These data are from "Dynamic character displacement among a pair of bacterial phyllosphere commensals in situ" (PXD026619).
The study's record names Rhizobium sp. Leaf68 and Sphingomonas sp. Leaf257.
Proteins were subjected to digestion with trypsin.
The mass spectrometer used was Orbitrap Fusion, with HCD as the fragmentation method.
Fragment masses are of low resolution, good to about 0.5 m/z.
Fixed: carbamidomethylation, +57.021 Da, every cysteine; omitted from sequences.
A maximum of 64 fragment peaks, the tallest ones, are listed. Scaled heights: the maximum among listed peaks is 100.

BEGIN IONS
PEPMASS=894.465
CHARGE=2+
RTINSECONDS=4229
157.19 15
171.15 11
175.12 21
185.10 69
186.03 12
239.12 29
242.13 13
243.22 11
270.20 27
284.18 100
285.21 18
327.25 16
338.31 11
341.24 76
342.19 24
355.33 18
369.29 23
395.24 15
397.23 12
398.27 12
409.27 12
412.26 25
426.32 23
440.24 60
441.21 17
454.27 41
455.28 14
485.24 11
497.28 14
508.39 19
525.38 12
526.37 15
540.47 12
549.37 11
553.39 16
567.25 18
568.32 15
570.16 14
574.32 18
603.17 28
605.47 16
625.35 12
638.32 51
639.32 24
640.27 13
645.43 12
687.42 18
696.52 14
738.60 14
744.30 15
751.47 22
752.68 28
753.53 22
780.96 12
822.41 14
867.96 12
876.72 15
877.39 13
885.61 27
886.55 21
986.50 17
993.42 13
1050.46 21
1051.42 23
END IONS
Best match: IAVIGVGGAGGNAIANM[+15.9949]MR 0.50; IAVIGVGGAGGNAIANMM[+15.9949]R 0.50
The doubt is over which residue is modified.
Measured neutral mass: 1786.915 Da
Peaks accounted for (best match):
284.18,b3
185.10,b2
638.32,y5
454.27,b5
885.61,precursor-H2O++
639.32,y5 M+1
426.32,a5
369.29,a4
751.47,y6
1050.46,y10
175.12,y1
567.25,y4
553.39,b6
157.19,a2 or y1-H2O
455.28,b5 M+1
497.28,y9++
822.41,y7
696.52,y15++
993.42,y9
397.23,b4
525.38,a6